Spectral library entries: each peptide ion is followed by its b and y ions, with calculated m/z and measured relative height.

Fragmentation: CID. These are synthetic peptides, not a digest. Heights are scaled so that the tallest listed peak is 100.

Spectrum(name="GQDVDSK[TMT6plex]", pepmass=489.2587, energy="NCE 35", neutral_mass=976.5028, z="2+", peaks=[(186.087, 15, "b(2)"), (301.114, 25, "b(3)"), (339.205, 1, "y(4)++"), (376.276, 42, "y(1)"), (396.719, 6, "y(5)++"), (400.183, 53, "b(4)"), (460.748, 5, "y(6)++"), (463.308, 48, "y(2)"), (515.210, 21, "b(5)"), (578.335, 100, "y(3)"), (602.242, 13, "b(6)"), (677.403, 20, "y(4)"), (792.430, 35, "y(5)")])

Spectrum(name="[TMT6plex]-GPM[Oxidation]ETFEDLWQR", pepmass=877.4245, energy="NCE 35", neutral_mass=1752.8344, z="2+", peaks=[(602.341, 100, "y(4)"), (717.368, 22, "y(5)"), (1094.526, 11, "y(8)"), (1152.508, 44, "b(8)")])

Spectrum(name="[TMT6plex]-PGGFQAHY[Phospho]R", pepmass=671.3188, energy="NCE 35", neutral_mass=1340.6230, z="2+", peaks=[(313.626, 5, "y(4)++"), (327.223, 3, "b(1)"), (377.655, 5, "y(5)++"), (384.244, 40, "b(2)"), (418.149, 52, "y(2)"), (441.266, 36, "b(3)"), (451.189, 2, "y(6)++"), (462.748, 100, "b(7)++"), (479.700, 2, "y(7)++"), (508.211, 4, "y(8)++"), (555.208, 53, "y(3)"), (584.263, 71, "b(8)++"), (588.334, 62, "b(4)"), (626.245, 97, "y(4)"), (716.393, 97, "b(5)"), (754.303, 6, "y(5)"), (787.430, 100, "b(6)"), (901.372, 35, "y(6)"), (924.489, 94, "b(7)"), (958.393, 56, "y(7)"), (1015.415, 49, "y(8)"), (1167.519, 88, "b(8)")])

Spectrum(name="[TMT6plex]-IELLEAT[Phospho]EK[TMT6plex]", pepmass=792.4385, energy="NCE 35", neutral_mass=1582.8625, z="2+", peaks=[(343.254, 1, "b(1)"), (376.276, 8, "y(1)"), (472.297, 4, "b(2)"), (505.318, 9, "y(2)"), (585.381, 5, "b(3)"), (686.332, 1, "y(3)"), (698.465, 100, "b(4)"), (757.369, 2, "y(4)"), (827.508, 6, "b(5)"), (898.545, 3, "b(6)"), (999.496, 2, "y(6)"), (1112.580, 2, "y(7)"), (1208.601, 1, "b(8)")])

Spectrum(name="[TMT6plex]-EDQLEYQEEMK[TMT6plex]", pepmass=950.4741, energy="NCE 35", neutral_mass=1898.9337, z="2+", peaks=[(359.213, 19, "b(1)"), (376.276, 36, "y(1)"), (474.240, 100, "b(2)"), (507.316, 37, "y(2)"), (602.298, 46, "b(3)"), (636.359, 43, "y(3)"), (715.382, 35, "b(4)"), (765.401, 34, "y(4)"), (844.425, 83, "b(5)"), (893.460, 27, "y(5)"), (1007.488, 31, "b(6)"), (1056.523, 82, "y(6)"), (1135.547, 26, "b(7)"), (1185.566, 44, "y(7)"), (1264.589, 34, "b(8)"), (1298.650, 25, "y(8)"), (1393.632, 34, "b(9)"), (1426.708, 46, "y(9)"), (1524.673, 32, "b(10)"), (1541.735, 22, "y(10)")])